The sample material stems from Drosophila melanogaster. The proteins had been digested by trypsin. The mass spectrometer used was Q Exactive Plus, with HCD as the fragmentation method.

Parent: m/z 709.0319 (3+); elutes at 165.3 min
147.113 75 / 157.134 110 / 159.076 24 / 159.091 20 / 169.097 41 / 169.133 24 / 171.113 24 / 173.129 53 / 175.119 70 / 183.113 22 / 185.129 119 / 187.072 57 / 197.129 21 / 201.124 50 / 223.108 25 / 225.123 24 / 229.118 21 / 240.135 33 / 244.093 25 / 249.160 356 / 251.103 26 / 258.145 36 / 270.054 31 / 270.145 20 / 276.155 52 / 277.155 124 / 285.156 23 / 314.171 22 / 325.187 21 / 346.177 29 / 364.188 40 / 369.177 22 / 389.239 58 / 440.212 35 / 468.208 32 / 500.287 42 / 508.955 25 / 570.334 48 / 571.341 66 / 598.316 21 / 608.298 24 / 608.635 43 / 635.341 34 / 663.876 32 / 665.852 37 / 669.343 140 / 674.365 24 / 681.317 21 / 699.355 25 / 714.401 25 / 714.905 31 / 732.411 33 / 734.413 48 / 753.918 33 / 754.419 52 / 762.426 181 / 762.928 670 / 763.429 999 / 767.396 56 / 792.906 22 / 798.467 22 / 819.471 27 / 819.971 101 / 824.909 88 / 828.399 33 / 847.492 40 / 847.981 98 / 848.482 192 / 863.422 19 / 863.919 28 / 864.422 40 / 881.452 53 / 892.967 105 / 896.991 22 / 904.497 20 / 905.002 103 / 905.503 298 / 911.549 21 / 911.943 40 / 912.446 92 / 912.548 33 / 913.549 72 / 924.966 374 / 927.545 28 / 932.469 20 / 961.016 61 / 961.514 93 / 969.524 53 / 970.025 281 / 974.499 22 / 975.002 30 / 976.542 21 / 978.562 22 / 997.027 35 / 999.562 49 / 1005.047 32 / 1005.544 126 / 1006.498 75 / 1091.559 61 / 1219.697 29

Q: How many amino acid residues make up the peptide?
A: Peptide length = 18 residues.

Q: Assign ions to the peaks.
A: y1+ +K at 147.11 | y2+ +E at 276.16 | y3+ +I at 389.24 | y5+ +M(ox)V at 635.34 | y6+ +V at 734.41 | y7+ +L at 847.49 | y8+ +E at 976.54 | y9+ +D at 1091.56 | y11++ +QK at 674.37 | y13++ +AD at 767.40 | y14++ +D at 824.91 | y15++ +L at 881.45 | y16++ +S at 924.97 | y17++ +Y at 1006.50 | b2+ +LY at 277.16 | b3+ +S at 364.19 | y2-H2O+ at 258.15 | y11-NH3++ at 665.85 | y14-CH4SO++ at 792.91 | y16-CH4SO++ at 892.97 | y17-CH4SO++ at 974.50 | b3-H2O+ at 346.18 | a2+ at 249.16 | y17-CH4SO++ isotope at 975.00

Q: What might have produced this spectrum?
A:
- LYSLDADQKDELVM(ox)VIEK 99%

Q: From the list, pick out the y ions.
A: y1, y2, y3, y5, y6, y7, y8, y9, y11, y13, y14, y15, y16 and y17.

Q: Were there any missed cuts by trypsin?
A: The enzyme failed to cut after K9, giving a count of 1.

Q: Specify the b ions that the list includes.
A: b2 and b3.